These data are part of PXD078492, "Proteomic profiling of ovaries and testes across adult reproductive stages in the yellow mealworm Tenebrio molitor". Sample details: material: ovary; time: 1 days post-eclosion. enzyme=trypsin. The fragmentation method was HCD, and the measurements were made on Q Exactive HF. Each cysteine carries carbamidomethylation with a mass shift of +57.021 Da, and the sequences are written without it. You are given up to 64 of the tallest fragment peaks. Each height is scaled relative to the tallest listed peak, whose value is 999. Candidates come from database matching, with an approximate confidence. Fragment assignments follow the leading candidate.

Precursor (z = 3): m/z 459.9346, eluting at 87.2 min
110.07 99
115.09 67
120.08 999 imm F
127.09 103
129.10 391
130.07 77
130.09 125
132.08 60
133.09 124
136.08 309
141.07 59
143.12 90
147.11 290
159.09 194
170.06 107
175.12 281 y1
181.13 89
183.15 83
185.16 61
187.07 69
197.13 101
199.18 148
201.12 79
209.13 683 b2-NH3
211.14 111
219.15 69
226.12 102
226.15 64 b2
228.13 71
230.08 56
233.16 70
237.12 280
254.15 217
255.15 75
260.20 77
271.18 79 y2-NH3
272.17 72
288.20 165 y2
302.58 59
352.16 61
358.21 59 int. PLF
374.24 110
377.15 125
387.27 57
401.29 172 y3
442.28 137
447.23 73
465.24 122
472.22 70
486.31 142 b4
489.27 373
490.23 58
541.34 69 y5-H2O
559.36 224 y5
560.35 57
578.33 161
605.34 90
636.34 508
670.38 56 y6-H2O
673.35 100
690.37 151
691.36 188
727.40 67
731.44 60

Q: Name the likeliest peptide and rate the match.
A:
1. KPLFFGEGTILR, confident